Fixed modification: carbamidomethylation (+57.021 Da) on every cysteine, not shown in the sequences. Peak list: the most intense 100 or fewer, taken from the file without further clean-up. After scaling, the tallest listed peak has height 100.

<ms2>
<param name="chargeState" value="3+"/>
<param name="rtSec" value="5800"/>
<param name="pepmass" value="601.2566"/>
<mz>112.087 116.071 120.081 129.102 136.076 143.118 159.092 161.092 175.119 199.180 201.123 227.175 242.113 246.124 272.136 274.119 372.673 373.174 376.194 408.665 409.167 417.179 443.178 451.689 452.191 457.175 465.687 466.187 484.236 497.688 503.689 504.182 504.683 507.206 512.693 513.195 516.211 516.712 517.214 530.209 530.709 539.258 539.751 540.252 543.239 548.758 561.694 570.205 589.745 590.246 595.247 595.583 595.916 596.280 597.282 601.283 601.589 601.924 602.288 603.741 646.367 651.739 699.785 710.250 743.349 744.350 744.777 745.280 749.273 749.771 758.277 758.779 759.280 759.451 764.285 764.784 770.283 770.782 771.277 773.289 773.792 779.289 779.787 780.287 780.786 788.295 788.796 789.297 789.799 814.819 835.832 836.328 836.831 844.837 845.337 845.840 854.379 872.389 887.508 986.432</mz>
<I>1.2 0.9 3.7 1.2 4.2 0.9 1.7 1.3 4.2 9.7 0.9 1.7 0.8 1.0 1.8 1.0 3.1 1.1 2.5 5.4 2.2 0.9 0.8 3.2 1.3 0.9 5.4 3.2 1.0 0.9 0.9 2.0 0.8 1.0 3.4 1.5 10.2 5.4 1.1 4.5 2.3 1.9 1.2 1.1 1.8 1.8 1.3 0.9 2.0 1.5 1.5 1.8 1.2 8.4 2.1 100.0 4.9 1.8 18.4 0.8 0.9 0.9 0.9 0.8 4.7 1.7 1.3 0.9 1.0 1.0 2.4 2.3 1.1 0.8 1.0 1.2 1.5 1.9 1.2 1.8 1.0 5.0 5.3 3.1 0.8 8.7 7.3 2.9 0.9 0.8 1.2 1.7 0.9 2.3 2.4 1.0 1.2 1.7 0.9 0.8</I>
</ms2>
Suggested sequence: LISWYDNEFGYSNR, carrying a potassium ion in place of a proton (+37.956 Da) at an undetermined site
Confidence: 90%
Labelled peaks:
- immonium R-NH3, 112.087
- immonium F, 120.081
- immonium Y, 136.076
- immonium W, 159.092
- y1, 175.119
- a2, 199.180
- int(IS), 201.123
- b2, 227.175
- int(SW-CO), 246.124
- y2-NH3, 272.136
- int(SW), 274.119
- y3, 376.194
- y4, 539.258
- y9-NH3++, 561.694
- y9++, 570.205
- precursor-H2O+++, 595.247
- precursor-NH3+++, 595.583
- precursor-NH3+++ iso1, 595.916
- y5, 596.280
- y5 iso1, 597.282
- y10++, 651.739
- y6, 743.349
- y6 iso1, 744.350
- y11++, 744.777
- y11++ iso1, 745.280
- y12-H2O++, 779.289
- y12-NH3++, 779.787
- y12-NH3++ iso1, 780.287
- y12-NH3++ iso2, 780.786
- y12++, 788.295
- y12++ iso1, 788.796
- y12++ iso2, 789.297
- y12++ iso3, 789.799
- y13-H2O++, 835.832
- y13-NH3++, 836.328
- y13-NH3++ iso1, 836.831
- y13++, 844.837
- y13++ iso1, 845.337
- y13++ iso2, 845.840
- y7-H2O, 854.379
- y7, 872.389
- y8, 986.432

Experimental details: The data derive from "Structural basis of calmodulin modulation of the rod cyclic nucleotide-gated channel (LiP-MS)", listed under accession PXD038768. Source organism: Bos taurus. Conditions of this sample: material: rod outer segment membranes. Digestion: trypsin. The measurements used Orbitrap Exploris 480 as the mass spectrometer and HCD for fragmentation.